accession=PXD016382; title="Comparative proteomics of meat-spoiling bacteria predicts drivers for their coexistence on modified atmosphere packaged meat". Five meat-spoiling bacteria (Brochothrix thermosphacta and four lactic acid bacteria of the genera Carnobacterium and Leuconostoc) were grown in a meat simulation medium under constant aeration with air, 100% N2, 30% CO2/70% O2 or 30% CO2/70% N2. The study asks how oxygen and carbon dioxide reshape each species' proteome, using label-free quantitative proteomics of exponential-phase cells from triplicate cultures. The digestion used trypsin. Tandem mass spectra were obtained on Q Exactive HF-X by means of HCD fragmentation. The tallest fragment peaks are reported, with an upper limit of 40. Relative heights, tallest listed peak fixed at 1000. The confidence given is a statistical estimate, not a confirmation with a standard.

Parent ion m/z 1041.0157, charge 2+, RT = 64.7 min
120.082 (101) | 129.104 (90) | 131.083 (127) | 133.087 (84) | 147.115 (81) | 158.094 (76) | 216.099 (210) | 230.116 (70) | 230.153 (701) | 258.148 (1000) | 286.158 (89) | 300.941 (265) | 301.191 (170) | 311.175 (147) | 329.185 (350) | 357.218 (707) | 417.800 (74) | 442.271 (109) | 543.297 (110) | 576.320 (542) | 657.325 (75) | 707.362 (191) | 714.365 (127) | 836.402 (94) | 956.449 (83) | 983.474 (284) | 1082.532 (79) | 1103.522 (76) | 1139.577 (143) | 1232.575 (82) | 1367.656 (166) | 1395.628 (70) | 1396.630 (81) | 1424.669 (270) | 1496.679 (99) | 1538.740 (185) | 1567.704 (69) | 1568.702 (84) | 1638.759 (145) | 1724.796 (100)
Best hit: (+57.02)-TVVWNGPMGVFEMPNFAK
Confidence: 0.70
Could also be: none in contention
Labelled peaks: 147.115 y1 | 576.320 y5 | 707.362 y6 | 836.402 y7 | 983.474 y8 | 1082.532 y9 | 1139.577 y10 | 1367.656 y12 | 1424.669 y13 | 1538.740 y14 | 1724.796 y15 | 258.148 b2 | 357.218 b3 | 543.297 b4 | 714.365 b6 | 129.104 y1-H2O | 131.083 a1 | 230.153 a2 | 286.158 int. VW | 120.082 imm F